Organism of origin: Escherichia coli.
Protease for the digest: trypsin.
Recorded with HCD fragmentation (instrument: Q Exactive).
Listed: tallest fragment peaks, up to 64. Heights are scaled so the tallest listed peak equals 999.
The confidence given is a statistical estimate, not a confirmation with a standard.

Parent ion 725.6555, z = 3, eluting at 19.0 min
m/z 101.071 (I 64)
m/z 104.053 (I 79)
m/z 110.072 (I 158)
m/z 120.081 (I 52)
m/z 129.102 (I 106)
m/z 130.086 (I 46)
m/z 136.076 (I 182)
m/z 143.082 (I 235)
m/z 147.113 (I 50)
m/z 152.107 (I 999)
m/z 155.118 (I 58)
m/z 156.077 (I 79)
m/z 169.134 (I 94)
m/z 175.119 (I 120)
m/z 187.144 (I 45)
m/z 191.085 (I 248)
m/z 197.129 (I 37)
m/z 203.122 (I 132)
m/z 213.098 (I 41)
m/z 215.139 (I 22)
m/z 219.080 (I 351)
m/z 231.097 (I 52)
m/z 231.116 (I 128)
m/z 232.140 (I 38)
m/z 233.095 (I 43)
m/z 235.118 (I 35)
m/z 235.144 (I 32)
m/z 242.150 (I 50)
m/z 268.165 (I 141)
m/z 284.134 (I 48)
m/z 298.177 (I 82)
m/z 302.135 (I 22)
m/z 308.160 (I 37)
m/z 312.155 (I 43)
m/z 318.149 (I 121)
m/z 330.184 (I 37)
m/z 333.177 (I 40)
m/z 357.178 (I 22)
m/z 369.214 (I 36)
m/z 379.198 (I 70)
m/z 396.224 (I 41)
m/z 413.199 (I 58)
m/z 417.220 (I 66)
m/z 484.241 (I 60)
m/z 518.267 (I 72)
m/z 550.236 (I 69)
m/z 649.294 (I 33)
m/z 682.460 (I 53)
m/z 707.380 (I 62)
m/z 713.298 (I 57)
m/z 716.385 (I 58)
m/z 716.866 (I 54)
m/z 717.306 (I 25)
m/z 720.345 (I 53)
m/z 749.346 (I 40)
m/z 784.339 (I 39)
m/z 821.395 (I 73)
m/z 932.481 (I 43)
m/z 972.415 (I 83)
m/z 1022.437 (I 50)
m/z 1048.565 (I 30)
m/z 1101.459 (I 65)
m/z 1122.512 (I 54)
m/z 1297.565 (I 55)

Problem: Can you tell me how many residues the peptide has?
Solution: Length: 19 residues.

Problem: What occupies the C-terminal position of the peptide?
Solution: H = histidine.

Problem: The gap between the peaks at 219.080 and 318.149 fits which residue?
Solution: The spacing of 99.069 matches valine (V), whose residue mass is 99.068.

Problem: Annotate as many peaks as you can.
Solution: y(1) +H (156.077) | y(2) +G (213.098) | y(3) +A (284.134) | y(6) +YHE (713.298) | y(7) +A (784.339) | y(9) +ST (972.415) | y(10) +E (1101.459) | y(11) +K[Crotonyl] (1297.565) | y(11)++ (649.294) | b(2) +SM (219.080) | b(3) +V (318.149) | b(5) +MT (550.236) | a(2) (191.085) | int. TEA (302.135) | int. AQK[Crotonyl] (396.224) | imm Q (101.071) | imm M (104.053) | imm H (110.072) | imm Y (136.076)

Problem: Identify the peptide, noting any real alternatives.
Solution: SMVMTEAQK[Crotonyl]ESTAYHEAGH (prob. 90%)